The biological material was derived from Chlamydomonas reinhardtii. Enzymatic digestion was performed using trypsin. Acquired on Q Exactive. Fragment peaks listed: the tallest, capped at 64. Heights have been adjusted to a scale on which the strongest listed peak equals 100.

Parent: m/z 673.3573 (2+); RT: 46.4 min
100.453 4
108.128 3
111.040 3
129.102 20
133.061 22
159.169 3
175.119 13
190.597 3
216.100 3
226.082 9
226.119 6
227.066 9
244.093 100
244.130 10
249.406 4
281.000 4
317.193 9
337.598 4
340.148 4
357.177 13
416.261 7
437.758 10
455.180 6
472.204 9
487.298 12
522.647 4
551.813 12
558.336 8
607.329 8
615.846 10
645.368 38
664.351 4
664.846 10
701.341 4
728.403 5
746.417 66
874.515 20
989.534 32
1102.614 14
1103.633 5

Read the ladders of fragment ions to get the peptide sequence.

With m/z 673.3573 and charge 2+, the precursor has a neutral mass of 1344.700 Da.

y ladder, read from the C-terminal end, beginning with water plus a proton (19.018):
y1 175.119: +156.101 = R
y3 317.193: +142.074 = tentatively A + A
y4 416.261: +99.068 = V
y5 487.298: +71.037 = A
y6 558.336: +71.038 = A
y7 645.368: +87.032 = S
y8 746.417: +101.049 = T
y9 874.515: +128.098 = K
y10 989.534: +115.019 = D
y11 1102.614: +113.080 = L/I
Intact peptide (MH+) less the final y ion: 243.09 = a gap that fits D + Q, or E + N, or G + W (order open)

b series, N-terminal residue first, counted from a proton (1.007):
b2 244.093: +243.086 = a gap that fits D + Q, or E + N, or G + W (order open)
b3 357.177: +113.084 = L/I
b4 472.204: +115.027 = D
b6 701.341: +229.137 = a gap that fits K + T (order open)

What the steps support is [243.086 Da]LDKTSAAV[142.074 Da]R; they leave the rest open. Any L could be I.

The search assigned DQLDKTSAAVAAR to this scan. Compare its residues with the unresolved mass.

243.086: DQ, 243.086 by calculation
142.074: AA, 142.074 by calculation
Calculated mass 1344.700 Da; observed 1344.700 Da.

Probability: 99%
Matched peaks: 175.119 is y1, 216.100 is a2, 226.082 is b2-H2O, 227.066 is b2-NH3, 244.093 is b2, 244.130 is DK internal, 317.193 is y3, 340.148 is b3-NH3, 357.177 is b3, 416.261 is y4, 437.758 is y9++, 455.180 is b4-NH3, 472.204 is b4, 487.298 is y5, 551.813 is y11++, 558.336 is y6, 607.329 is y12-NH3++, 615.846 is y12++, 645.368 is y7, 664.351 is p-H2O++, 664.846 is p-NH3++, 701.341 is b6, 728.403 is y8-H2O, 746.417 is y8, 874.515 is y9, 989.534 is y10, 1102.614 is y11